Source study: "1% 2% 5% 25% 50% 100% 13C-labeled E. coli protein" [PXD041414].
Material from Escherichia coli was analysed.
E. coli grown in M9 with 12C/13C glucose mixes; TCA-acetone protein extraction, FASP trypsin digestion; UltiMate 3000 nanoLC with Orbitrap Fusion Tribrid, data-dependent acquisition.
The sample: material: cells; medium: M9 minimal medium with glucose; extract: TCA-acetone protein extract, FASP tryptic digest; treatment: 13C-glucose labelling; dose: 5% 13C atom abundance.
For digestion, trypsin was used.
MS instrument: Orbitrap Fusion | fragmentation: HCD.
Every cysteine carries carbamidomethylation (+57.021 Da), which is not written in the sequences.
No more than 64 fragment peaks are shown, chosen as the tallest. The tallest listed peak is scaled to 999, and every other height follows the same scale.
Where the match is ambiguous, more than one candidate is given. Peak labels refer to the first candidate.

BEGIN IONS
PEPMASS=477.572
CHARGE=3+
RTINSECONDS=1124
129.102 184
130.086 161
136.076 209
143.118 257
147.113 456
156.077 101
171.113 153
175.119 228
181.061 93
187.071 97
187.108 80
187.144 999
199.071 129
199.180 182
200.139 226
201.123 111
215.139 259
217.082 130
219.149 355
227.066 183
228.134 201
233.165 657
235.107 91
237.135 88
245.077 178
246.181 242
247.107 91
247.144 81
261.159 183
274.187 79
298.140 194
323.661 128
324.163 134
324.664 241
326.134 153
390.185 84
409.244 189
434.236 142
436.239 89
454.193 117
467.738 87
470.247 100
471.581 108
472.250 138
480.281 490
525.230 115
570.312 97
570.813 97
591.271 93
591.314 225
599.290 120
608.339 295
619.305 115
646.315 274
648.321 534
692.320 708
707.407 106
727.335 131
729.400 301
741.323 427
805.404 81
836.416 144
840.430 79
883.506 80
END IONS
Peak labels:
ion	m/z
a2	219.149
y1	175.119
y5	599.290
y4	470.247
b6	591.271
b2	247.144
y7	840.430
Possible sequences:
1. FVGASEQLESAHR: 60%
2. other: 40%